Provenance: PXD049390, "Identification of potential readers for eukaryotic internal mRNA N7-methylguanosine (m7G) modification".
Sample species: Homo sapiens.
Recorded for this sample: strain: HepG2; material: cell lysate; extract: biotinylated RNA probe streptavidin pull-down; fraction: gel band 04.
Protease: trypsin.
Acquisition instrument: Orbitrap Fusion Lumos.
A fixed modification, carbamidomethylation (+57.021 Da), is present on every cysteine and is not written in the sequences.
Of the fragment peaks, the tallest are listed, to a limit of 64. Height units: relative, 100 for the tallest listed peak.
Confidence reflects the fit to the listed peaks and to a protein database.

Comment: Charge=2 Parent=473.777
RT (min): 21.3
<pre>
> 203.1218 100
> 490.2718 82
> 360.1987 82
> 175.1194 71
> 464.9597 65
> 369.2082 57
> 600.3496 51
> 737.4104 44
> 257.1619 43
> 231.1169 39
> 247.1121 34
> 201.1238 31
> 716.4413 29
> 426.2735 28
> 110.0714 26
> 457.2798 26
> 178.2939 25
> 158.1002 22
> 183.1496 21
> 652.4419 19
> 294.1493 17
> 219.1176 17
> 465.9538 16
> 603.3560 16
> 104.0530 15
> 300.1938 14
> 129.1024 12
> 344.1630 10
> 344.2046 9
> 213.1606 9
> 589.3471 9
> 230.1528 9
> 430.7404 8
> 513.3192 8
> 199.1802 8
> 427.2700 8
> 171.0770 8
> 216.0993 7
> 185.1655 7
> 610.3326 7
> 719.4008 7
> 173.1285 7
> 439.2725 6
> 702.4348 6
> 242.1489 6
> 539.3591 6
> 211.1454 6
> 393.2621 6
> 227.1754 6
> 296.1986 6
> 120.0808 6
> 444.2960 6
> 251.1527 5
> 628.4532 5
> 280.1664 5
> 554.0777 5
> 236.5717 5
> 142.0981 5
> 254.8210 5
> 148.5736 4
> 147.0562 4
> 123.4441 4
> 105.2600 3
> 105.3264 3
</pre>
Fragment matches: y2 at 294.15; y4 at 490.27; y5 at 603.36; y6 at 716.44; b2 at 231.12; b3 at 344.20; y1-H2O at 129.10; y2-CH4SO at 230.15; y4-CH4SO at 426.27; y5-CH4SO at 539.36; y6-CH4SO at 652.44; b4-H2O at 439.27; a2 at 203.12; int(PVM(+15.99)) at 344.16; Imm-M at 104.05
Possible sequences:
1. MVLLPVM(+15.99)K (prob. 98%)
Modifications: oxidation on M7 | Formula: C43H79N9O10S2 | Calculated mass: 945.5391 Da | Intensity explained: 32% | Bonds covered: 4 of 7 | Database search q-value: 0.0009 | Protein: Spermatid perinuclear RNA-binding protein (STRBP, Q96SI9) | Order not shown by the fragments: M1-V2, P5-V6, M7-K8